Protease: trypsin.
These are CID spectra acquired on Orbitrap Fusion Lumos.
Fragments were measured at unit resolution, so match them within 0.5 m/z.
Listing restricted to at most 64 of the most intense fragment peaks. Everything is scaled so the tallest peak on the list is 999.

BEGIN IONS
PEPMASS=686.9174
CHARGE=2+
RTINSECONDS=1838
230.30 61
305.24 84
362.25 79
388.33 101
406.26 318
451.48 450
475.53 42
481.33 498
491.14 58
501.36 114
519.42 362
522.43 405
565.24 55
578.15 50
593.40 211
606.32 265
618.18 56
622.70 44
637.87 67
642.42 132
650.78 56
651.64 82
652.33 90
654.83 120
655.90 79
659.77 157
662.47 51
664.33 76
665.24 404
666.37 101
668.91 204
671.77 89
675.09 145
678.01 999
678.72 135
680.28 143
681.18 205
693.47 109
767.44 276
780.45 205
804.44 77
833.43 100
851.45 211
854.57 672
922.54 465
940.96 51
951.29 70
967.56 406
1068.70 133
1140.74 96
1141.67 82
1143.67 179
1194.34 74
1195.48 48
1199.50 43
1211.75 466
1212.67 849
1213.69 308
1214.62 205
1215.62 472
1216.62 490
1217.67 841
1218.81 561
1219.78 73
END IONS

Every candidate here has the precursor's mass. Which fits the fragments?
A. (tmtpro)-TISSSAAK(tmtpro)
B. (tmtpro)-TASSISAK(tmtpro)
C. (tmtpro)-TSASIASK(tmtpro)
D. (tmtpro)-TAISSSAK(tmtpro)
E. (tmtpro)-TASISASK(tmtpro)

Result: A, (tmtpro)-TISSSAAK(tmtpro).

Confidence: 99%
Peak annotations: y1 (451.48), y2 (522.43), y3 (593.40), y5 (767.44), y6 (854.57), y7 (967.56), b1 (406.26), b2 (519.42), b3 (606.32), b4 (693.47), b5 (780.45), b6 (851.45), b7 (922.54), y4-H2O (662.47), b2-H2O (501.36), b6-H2O (833.43), parent-H2O²⁺ (678.01)